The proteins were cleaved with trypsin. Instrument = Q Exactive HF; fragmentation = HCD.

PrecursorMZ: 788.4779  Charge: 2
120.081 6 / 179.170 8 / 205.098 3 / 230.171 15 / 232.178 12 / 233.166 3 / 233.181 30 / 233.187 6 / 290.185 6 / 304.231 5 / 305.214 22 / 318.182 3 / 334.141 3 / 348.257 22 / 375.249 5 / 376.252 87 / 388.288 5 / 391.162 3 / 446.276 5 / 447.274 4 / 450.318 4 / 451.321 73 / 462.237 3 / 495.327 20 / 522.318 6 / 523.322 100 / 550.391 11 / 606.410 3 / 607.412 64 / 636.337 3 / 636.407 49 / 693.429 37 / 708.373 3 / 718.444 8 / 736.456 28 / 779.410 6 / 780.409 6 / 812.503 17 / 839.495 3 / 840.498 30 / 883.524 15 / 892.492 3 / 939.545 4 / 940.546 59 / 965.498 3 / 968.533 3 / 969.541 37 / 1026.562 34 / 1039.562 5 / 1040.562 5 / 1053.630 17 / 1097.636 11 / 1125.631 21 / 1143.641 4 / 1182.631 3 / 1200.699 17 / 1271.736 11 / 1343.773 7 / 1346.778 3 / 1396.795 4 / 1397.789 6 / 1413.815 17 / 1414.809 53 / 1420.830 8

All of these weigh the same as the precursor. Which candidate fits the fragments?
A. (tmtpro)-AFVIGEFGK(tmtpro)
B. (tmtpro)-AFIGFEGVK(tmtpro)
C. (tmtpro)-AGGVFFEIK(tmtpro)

Option B: (tmtpro)-AFIGFEGVK(tmtpro).

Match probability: 99%
Fragment matches: 451.321 y1 | 550.391 y2 | 607.412 y3 | 736.456 y4 | 883.524 y5 | 940.546 y6 | 1053.630 y7 | 1200.699 y8 | 376.252 b1 | 523.322 b2 | 636.407 b3 | 693.429 b4 | 840.498 b5 | 969.541 b6 | 1026.562 b7 | 1125.631 b8 | 718.444 y4-H2O | 348.257 a1 | 495.327 a2 | 812.503 a5 | 1097.636 a8 | 205.098 int GF | 318.182 int FIG | 334.141 int GFE | 391.162 int GFEG | 120.081 Imm-F | 305.214 whole tag